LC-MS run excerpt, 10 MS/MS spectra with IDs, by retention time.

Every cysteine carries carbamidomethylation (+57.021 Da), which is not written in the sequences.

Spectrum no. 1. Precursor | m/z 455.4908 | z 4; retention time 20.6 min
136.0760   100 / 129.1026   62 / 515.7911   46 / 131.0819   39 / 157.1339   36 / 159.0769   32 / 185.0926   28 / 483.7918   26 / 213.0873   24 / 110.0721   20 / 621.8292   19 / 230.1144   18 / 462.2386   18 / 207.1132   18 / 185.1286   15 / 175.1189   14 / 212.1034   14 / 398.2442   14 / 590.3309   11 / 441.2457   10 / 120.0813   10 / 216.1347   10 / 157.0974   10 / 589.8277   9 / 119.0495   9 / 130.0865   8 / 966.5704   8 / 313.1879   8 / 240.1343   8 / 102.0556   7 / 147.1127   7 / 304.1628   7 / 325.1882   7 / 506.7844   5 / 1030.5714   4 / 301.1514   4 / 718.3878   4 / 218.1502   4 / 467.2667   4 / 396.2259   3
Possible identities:
#1 LASAAYPDPSKQKPM(ox)AK	near certain, 99%
Chemical formula: C80H131N21O25S | Intensity explained: 86%
Assigned peaks: y1 = 147.1127, y2 = 218.1502, y4 = 462.2386, y5 = 590.3309, y6 = 718.3878, y6+++ = 240.1343, y8++ = 467.2667, y9 = 1030.5714, y9++ = 515.7911, y11++ = 621.8292, b2 = 185.1286, y1-H2O = 129.1026, y1-NH3 = 130.0865, y9-CH4SO = 966.5704, y9-CH4SO++ = 483.7918, y9-H2O++ = 506.7844, y11-CH4SO++ = 589.8277, b4-H2O = 325.1882, b5-H2O = 396.2259, a2 = 157.1339, AS-CO internal = 131.0819, PS-CO internal = 157.0974, AS internal = 159.0769, PS internal = 185.0926, ASA-H2O internal = 212.1034, PD internal = 213.0873, SK internal = 216.1347, ASA internal = 230.1144, ASAA internal = 301.1514, PSK internal = 313.1879, PSKQ internal = 441.2457, Y immonium = 136.0760

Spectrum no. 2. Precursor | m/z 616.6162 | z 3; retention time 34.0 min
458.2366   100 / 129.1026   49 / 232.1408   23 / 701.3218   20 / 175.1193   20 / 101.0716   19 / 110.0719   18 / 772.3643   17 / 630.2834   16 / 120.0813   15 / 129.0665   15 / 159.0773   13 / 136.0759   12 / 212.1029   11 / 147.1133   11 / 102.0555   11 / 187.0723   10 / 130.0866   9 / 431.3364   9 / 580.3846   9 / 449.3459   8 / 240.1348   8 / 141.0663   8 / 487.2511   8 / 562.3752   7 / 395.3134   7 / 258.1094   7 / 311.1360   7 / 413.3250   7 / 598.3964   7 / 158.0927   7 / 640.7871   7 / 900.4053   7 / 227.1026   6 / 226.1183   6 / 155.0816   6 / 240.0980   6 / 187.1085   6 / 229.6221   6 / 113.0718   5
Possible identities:
#1 ASATSVSSAGEQAAGDPEGR	very likely, 90%
Chemical formula: C72H118N24O33 | Intensity explained: 59%
Assigned peaks: y1 = 175.1193, y2 = 232.1408, y4 = 458.2366, y4++ = 229.6221, y6 = 630.2834, y7 = 701.3218, y8 = 772.3643, b2 = 159.0773, y1-NH3 = 158.0927, b2-H2O = 141.0663, b3-H2O = 212.1029, AG internal = 129.0665, GE internal = 187.0723, SV internal = 187.1085, PE internal = 227.1026, EQ-H2O internal = 240.0980, EQ internal = 258.1094, Q immonium = 101.0716, E immonium = 102.0555

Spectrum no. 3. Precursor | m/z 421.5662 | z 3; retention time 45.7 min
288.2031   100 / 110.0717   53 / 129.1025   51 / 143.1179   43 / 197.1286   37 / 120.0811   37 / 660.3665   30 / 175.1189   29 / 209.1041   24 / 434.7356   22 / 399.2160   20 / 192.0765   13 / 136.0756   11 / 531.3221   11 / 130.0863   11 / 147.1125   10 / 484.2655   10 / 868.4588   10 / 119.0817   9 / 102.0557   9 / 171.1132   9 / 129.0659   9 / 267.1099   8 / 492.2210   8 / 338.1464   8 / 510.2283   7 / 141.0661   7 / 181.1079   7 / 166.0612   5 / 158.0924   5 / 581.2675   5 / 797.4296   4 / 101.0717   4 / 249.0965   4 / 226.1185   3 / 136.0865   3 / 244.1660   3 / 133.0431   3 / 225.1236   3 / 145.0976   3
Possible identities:
#1 (pyro)-QLAVAHEKDIR	near certain, 99%
Chemical formula: C55H91N17O17 | Intensity explained: 70%
Assigned peaks: y1 = 175.1189, y2 = 288.2031, y4 = 531.3221, y5 = 660.3665, y6 = 797.4296, y6++ = 399.2160, y7 = 868.4588, y7++ = 434.7356, y8++ = 484.2655, b2 = 225.1236, y1-NH3 = 158.0924, a2 = 197.1286, AV-CO internal = 143.1179, AV internal = 171.1132, AH-CO internal = 181.1079, AH internal = 209.1041, HE-H2O internal = 249.0965, HE internal = 267.1099, AHE internal = 338.1464, HEKD internal = 510.2283, Q immonium = 101.0717, E immonium = 102.0557, H immonium = 110.0717

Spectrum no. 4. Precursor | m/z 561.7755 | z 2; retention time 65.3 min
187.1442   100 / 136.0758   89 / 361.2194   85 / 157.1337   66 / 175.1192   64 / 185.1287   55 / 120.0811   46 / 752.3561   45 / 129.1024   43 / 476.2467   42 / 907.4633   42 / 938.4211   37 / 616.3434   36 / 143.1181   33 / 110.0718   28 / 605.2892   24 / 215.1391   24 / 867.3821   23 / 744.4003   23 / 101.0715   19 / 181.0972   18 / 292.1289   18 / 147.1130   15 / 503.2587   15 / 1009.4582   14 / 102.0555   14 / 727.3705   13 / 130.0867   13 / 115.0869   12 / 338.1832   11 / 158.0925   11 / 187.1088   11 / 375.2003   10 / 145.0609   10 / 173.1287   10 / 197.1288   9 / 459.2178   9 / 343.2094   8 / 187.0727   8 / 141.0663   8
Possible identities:
#1 LAADFEN(deam)SVR	near certain, 99%
Chemical formula: C48H75N13O18 | Intensity explained: 48%
Assigned peaks: y1 = 175.1192, y3 = 361.2194, y4 = 476.2467, y5 = 605.2892, y6 = 752.3561, y7 = 867.3821, y8 = 938.4211, y9 = 1009.4582, b2 = 185.1287, y1-NH3 = 158.0925, y3-H2O = 343.2094, y4-NH3 = 459.2178, a2 = 157.1337, AD internal = 187.0727, SV internal = 187.1088, E immonium = 102.0555, F immonium = 120.0811

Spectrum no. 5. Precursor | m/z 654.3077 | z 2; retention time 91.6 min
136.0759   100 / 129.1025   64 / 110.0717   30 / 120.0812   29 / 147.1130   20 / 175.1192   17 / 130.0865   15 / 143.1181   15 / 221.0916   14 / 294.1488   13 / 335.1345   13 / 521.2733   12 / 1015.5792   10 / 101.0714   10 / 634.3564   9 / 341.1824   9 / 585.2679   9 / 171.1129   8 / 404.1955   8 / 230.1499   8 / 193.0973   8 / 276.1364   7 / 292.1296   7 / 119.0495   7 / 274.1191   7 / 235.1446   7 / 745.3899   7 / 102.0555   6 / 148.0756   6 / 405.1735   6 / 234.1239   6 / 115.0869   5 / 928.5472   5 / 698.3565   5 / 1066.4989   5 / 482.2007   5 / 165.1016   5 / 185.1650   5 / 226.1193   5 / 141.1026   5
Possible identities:
#1 YGNFQLYQM(ox)K	near certain, 99%
Chemical formula: C60H86N14O17S | Intensity explained: 68%
Assigned peaks: y1 = 147.1130, y2 = 294.1488, y4 = 585.2679, y5 = 698.3565, b2 = 221.0916, b3 = 335.1345, b4 = 482.2007, y1-H2O = 129.1025, y1-NH3 = 130.0865, y2-CH4SO = 230.1499, y2-H2O = 276.1364, y3-H2O = 404.1955, y3-NH3 = 405.1735, y4-CH4SO = 521.2733, y5-CH4SO = 634.3564, a2 = 193.0973, YQ internal = 292.1296, Q immonium = 101.0714, F immonium = 120.0812, Y immonium = 136.0759

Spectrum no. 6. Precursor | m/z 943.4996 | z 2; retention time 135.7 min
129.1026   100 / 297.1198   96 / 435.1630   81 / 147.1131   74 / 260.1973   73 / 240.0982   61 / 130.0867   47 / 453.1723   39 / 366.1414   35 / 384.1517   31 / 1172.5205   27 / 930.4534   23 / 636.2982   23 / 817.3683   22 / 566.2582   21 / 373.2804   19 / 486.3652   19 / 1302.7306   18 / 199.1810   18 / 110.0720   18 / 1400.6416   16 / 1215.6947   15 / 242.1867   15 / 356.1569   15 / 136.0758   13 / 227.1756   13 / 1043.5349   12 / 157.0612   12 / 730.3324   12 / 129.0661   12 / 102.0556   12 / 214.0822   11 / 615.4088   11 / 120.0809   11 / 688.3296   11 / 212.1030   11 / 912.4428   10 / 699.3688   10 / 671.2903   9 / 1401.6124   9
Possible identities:
#1 (pyro)-QQGSSLSGSKDNVELILK	near certain, 99%
Chemical formula: C80H136N22O30 | Intensity explained: 74%
Assigned peaks: y1 = 147.1131, y2 = 260.1973, y3 = 373.2804, y4 = 486.3652, y5 = 615.4088, y11 = 1215.6947, y12 = 1302.7306, b2 = 240.0982, b3 = 297.1198, b4 = 384.1517, b12 = 1172.5205, b13++ = 636.2982, b14 = 1400.6416, y1-H2O = 129.1026, y1-NH3 = 130.0867, y2-H2O = 242.1867, b4-H2O = 366.1414, b5-H2O = 453.1723, b6-H2O = 566.2582, a2 = 212.1030, a4 = 356.1569, LI-CO internal = 199.1810, LI internal = 227.1756, E immonium = 102.0556

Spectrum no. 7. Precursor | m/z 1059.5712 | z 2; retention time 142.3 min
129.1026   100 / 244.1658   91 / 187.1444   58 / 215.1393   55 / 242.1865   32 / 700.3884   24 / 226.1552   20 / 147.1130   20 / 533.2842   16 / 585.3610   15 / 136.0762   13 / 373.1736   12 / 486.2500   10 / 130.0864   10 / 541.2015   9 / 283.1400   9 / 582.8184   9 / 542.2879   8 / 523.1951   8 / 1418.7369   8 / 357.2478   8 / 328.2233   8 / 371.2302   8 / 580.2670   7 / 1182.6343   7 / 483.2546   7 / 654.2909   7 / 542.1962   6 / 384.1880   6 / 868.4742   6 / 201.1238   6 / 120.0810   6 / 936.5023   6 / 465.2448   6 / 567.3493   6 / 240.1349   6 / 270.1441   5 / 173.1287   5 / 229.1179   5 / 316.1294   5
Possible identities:
#1 TILKEDPANTVYSTVEIPK	near certain, 98%
Chemical formula: C95H156N22O32 | Intensity explained: 87%
Assigned peaks: y1 = 147.1130, y2 = 244.1658, y3 = 357.2478, y8 = 936.5023, b2 = 215.1393, b3 = 328.2233, b5 = 585.3610, b6 = 700.3884, b8 = 868.4742, b10++ = 542.2879, b11 = 1182.6343, y1-H2O = 129.1026, y1-NH3 = 130.0864, y2-H2O = 226.1552, b5-H2O = 567.3493, b9-NH3++ = 483.2546, b10-H2O++ = 533.2842, b11-H2O++ = 582.8184, a2 = 187.1444, TV-CO internal = 173.1287, TV internal = 201.1238, VE internal = 229.1179, LK internal = 242.1865, PAN internal = 283.1400, LKE internal = 371.2302, KED internal = 373.1736, PANT internal = 384.1880, Y immonium = 136.0762

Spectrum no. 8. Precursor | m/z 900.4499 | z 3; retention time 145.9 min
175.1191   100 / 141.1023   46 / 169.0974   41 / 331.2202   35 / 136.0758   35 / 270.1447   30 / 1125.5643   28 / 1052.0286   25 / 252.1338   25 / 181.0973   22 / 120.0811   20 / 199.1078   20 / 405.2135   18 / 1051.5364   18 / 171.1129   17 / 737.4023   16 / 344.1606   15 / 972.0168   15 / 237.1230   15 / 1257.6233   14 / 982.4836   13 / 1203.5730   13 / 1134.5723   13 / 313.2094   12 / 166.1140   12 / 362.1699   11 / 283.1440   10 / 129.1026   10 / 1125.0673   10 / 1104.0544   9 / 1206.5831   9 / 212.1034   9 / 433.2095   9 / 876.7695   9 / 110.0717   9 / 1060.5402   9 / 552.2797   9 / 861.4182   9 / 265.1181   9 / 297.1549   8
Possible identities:
#1 APTYFCGQTLTFRVETVGQPDRR	very likely, 90%
Chemical formula: C118H183N35O36S | Intensity explained: 82%
Assigned peaks: y1 = 175.1191, y2 = 331.2202, y2++ = 166.1140, y18++ = 1060.5402, y22+++ = 876.7695, b2 = 169.0974, b3 = 270.1447, b4 = 433.2095, y2-H2O = 313.2094, y17-NH3++ = 972.0168, y18-H2O++ = 1051.5364, y18-NH3++ = 1052.0286, y19-H2O++ = 1125.0673, y19-NH3++ = 1125.5643, y21-NH3++ = 1257.6233, b3-H2O = 252.1338, a2 = 141.1023, a4 = 405.2135, PT-CO internal = 171.1129, PT-H2O internal = 181.0973, PT internal = 199.1078, TY-CO internal = 237.1230, TY internal = 265.1181, PTY-H2O internal = 344.1606, PTY internal = 362.1699, F immonium = 120.0811, Y immonium = 136.0758

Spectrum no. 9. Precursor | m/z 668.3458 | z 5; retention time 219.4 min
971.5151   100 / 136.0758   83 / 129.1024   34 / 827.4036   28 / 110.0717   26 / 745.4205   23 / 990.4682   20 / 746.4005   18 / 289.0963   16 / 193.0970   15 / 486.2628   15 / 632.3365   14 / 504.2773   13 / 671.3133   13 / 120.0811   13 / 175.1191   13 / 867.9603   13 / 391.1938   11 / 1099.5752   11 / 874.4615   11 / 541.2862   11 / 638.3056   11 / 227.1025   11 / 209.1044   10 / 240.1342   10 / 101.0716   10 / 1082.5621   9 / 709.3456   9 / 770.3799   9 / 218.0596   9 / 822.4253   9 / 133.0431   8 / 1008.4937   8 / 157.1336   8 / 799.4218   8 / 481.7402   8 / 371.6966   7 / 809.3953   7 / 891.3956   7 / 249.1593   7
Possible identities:
#1 FEHSLGVGYLAGCLVHALGEKQPELQISER	near certain, 99%
Chemical formula: C148H233N41O45S | Intensity explained: 76%
Assigned peaks: y1 = 175.1191, y3 = 391.1938, y4 = 504.2773, y5 = 632.3365, y6 = 745.4205, y7 = 874.4615, y8 = 971.5151, y8++ = 486.2628, y9 = 1099.5752, y15++ = 867.9603, y19++ = 1082.5621, b6 = 671.3133, b7 = 770.3799, b8 = 827.4036, b9 = 990.4682, y9-H2O++ = 541.2862, b8-H2O = 809.3953, HA internal = 209.1044, GC internal = 218.0596, PE internal = 227.1025, AGC internal = 289.0963, Q immonium = 101.0716, H immonium = 110.0717, F immonium = 120.0811, C(cam) immonium = 133.0431, Y immonium = 136.0758

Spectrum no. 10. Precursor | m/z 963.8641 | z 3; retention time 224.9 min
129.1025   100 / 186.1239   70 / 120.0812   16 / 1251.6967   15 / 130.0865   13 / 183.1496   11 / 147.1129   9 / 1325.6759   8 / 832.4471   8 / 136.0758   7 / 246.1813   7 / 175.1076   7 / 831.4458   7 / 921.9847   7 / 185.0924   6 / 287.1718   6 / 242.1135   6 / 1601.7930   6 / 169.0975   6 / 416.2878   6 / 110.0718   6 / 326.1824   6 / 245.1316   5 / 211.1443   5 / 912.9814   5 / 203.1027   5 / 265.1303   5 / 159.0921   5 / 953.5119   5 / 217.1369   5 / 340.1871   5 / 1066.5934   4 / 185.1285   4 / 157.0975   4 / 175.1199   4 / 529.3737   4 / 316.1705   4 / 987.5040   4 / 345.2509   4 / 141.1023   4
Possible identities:
#1 TTGKPIEASIRGELSGDFEKLMLAVVK	very likely, 90%
Chemical formula: C128H217N33O40S | Intensity explained: 53%
Assigned peaks: y1 = 147.1129, y2 = 246.1813, y3 = 345.2509, y4 = 416.2878, y5 = 529.3737, y23++ = 1251.6967, b2 = 203.1027, y1-H2O = 129.1025, y1-NH3 = 130.0865, y15-NH3++ = 831.4458, b2-H2O = 185.0924, b3-H2O = 242.1135, a2 = 175.1076, TGK internal = 287.1718, MLA internal = 316.1705, PIE internal = 340.1871, F immonium = 120.0812

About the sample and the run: The sample analysed here came from Homo sapiens. Recorded for this sample: material: peripheral blood mononuclear cells; treatment: inflammatory stimulation; extract: cytoplasmic protein fraction; method: Q Exactive, shotgun LC-MS/MS. Protease for the digest: trypsin. Precursor fragmentation: HCD.